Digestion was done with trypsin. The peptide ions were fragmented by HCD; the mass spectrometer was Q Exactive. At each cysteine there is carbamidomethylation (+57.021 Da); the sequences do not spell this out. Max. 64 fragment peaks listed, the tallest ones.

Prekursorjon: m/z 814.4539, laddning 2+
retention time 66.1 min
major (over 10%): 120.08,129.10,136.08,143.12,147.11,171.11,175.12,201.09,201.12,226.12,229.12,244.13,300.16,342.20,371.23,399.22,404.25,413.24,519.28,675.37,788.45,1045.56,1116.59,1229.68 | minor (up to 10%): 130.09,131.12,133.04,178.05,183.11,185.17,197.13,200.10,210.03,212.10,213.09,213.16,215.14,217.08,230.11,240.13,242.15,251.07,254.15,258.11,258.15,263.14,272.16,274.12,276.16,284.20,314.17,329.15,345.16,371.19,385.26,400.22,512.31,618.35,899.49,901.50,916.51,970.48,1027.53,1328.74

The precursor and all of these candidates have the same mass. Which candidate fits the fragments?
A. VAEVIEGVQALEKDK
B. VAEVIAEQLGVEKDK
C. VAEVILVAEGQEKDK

B; VAEVIAEQLGVEKDK. A count of matched b and y ions gives 9 for A, 14 for B and 9 for C.

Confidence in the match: 99%
Peaks accounted for:
- b(3), 300.16
- b(2), 171.11
- y(10), 1116.59
- y(1)-H2O, 129.10
- y(6), 675.37
- y(11), 1229.68
- b(4), 399.22
- int. AE, 201.09
- a(2), 143.12
- y(7), 788.45
- y(4), 519.28
- y(9), 1045.56
- int. EV, 229.12
- int. EV-CO, 201.12
- a(4), 371.23
- y(1), 147.11
- y(2)-H2O, 244.13
- int. AEVI, 413.24
- int. EVI, 342.20
- y(8)-NH3, 899.49
- int. VI-CO, 185.17
- int. EK, 258.15
- int. EK-H2O, 240.13
- int. VI, 213.16
- int. EQL, 371.19
- y(1)-NH3, 130.09
- int. AEQ, 329.15
- a(3), 272.16
- y(8), 916.51
- int. EQ-CO, 230.11
- y(5), 618.35
- int. EQ, 258.11
- int. QL, 242.15
- int. VIA, 284.20
- y(9)-H2O, 1027.53
- int. IAE, 314.17
- y(12), 1328.74
- b(5), 512.31